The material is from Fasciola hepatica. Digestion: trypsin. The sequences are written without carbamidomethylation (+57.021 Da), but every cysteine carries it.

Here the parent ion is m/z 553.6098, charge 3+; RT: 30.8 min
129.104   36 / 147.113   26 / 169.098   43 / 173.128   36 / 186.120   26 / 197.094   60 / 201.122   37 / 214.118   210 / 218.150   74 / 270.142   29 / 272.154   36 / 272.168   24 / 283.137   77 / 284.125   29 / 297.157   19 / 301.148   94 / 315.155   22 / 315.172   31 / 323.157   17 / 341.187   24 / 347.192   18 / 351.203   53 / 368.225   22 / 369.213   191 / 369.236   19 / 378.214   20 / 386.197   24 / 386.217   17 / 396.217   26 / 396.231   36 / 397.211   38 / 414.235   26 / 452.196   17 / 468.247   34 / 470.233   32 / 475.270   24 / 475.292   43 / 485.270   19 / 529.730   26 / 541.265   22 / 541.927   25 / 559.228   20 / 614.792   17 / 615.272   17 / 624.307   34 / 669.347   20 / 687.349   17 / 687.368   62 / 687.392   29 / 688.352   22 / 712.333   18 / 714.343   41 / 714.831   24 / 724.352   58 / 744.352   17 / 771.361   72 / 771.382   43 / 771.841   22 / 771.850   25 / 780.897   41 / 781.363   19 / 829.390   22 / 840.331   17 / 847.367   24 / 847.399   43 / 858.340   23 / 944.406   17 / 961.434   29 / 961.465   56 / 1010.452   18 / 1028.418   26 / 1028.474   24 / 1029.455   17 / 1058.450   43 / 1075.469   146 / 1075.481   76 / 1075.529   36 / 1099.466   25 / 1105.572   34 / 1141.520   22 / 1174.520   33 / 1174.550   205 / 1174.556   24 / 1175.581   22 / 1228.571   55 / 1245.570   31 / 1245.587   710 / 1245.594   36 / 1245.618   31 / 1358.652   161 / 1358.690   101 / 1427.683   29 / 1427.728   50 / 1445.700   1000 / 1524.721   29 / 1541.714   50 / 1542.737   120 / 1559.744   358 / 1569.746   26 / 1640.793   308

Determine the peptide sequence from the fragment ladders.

Charge 3+ and m/z 553.6098 put the neutral mass of the precursor at 1657.808 Da.

For the y series, read from the C-terminus and start from water plus a proton (19.018):
y1 147.113: +128.095 = K
y2 218.150: +71.037 = A
y3 347.192: +129.042 = E
y4 475.292: +128.100 = K
y6 687.368: +212.076 = a gap that could be D + P
y7 847.399: +160.031 = C(+57.02)
y8 961.434: +114.035 = N
y9 1075.481: +114.047 = N
y10 1174.550: +99.069 = V
y11 1245.587: +71.037 = A
y12 1358.690: +113.103 = L/I
Delta (MH+ - last y): 300.12 = a gap that could be H + Y, or N + W

Series: b; read from: N-terminus; start: a proton (1.007):
b2 214.118: +213.111 = a gap that could be G + R, or N + V
b3 301.148: +87.030 = S
b4 414.235: +113.087 = L/I
b5 485.270: +71.035 = A

So far the sequence reads <213.111>SLAVNNC<212.076>KEAK, with masses in place of the unread parts. L = Leu or Ile.

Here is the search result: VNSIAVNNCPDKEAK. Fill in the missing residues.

213.111: VN, 213.111 by calculation
212.076: PD, 212.080 by calculation
The peptide's calculated mass is 1657.809 Da.

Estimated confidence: firm
Fragment assignments: 147.113 (y1) | 218.150 (y2) | 347.192 (y3) | 475.292 (y4) | 687.368 (y6) | 847.399 (y7) | 961.434 (y8) | 1075.481 (y9) | 1174.550 (y10) | 1245.587 (y11) | 1358.690 (y12) | 1445.700 (y13) | 1559.744 (y14) | 214.118 (b2) | 301.148 (b3) | 414.235 (b4) | 485.270 (b5) | 201.122 (y2-NH3) | 669.347 (y6-H2O) | 829.390 (y7-H2O) | 944.406 (y8-NH3) | 1058.450 (y9-NH3) | 529.730 (y9-NH3++) | 1228.571 (y11-NH3) | 614.792 (y11-NH3++) | 1427.683 (y13-H2O) | 714.343 (y13-H2O++) | 714.831 (y13-NH3++) | 1542.737 (y14-NH3) | 771.382 (y14-H2O++) | 197.094 (b2-NH3) | 283.137 (b3-H2O) | 284.125 (b3-NH3) | 396.217 (b4-H2O) | 397.211 (b4-NH3) | 468.247 (b5-NH3) | 712.333 (b13-H2O++) | 186.120 (a2) | 541.265 (int PDKEA)